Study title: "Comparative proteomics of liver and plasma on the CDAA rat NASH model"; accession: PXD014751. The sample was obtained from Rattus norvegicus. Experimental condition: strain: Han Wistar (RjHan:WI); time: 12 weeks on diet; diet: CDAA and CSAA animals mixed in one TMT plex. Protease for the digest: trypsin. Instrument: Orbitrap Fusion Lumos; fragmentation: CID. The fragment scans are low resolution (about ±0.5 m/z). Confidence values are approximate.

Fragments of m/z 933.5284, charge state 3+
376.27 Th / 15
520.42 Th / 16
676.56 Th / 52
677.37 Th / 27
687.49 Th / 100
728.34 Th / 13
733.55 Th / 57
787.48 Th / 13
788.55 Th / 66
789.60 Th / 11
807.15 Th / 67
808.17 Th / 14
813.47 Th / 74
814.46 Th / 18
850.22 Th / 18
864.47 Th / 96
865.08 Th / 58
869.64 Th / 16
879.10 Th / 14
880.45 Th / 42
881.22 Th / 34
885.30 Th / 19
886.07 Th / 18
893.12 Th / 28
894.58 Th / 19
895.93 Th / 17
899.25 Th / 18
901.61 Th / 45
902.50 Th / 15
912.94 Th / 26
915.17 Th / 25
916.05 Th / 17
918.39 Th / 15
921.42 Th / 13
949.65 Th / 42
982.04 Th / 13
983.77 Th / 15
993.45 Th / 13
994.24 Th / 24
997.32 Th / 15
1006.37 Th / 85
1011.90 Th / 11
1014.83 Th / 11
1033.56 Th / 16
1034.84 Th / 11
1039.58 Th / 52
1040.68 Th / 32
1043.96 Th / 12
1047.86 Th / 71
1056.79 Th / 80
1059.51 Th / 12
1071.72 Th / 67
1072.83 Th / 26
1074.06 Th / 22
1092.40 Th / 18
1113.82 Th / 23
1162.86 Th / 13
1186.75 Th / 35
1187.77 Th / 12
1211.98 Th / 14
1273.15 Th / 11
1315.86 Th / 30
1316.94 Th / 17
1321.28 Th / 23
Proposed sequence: [TMT6plex]-SIFVHPEPFSIEN[Deamidated]GLLTPTLK[TMT6plex]
Posterior probability: 98%
Modified residues: a TMT 6/10/11-plex tag on the N-terminus, deamidation on N13 and a TMT 6/10/11-plex tag on K21 | Chemical formula: C126[13C]8H210N26[15N]2O36 | Calculated mass: 2797.5672 Da | Cleavages seen: 11 of 20 | Source protein: Long-chain-fatty-acid--CoA ligase 5 (Acsl5, O88813) | Species: Rattus norvegicus | Measured neutral mass: 2797.563 Da | Residues whose order the peaks leave open: S1-V4, P6-E7, P8-I11, P18-L20
Identified fragments: y1 376.27; y4 687.49; y5 788.55; y6 901.61; y7 1014.83; y8 1071.72; y9 1186.75; y10 1315.86; y14 2+ 880.45; y16 2+ 993.45; b4 676.56; b5 813.47; b7 1039.58; b7 2+ 520.42; b12 2+ 807.15; b13 2+ 864.47; b14 2+ 893.12; b15 2+ 949.65; b16 2+ 1006.37; b17 2+ 1056.79; b11-H2O 2+ 733.55; b4 iso1 677.37; y5 iso1 789.60; b5 iso1 814.46; y6 iso1 902.50; b7 iso1 1040.68; y8 iso1 1072.83; y9 iso1 1187.77; y10 iso1 1316.94